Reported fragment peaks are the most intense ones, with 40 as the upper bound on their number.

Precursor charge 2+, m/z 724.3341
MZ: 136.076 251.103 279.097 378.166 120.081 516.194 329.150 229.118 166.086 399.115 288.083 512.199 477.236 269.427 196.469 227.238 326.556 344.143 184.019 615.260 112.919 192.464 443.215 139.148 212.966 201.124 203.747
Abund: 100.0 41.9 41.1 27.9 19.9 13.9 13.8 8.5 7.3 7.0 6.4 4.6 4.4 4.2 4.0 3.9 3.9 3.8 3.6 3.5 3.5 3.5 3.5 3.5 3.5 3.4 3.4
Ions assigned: {"imm(F)": 120.08, "imm(Y)": 136.08, "y1": 166.09, "int(VE-CO)": 201.12, "int(VE)": 229.12, "a2": 251.10, "b2": 279.10, "int(DGD)": 288.08, "y2": 329.15, "int(VED)": 344.14, "b3": 378.17, "int(VVED)": 443.22, "b4": 477.24}
Interpretation: DYVVEDGDIIYF
Probability correct: 75%
Competing matches: something else (25%)

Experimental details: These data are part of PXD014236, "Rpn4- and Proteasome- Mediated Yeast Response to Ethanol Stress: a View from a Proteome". Sample organism: Saccharomyces cerevisiae. Sample conditions: medium: YPD. Proteolytic enzyme: trypsin. MS instrument: Q Exactive HF.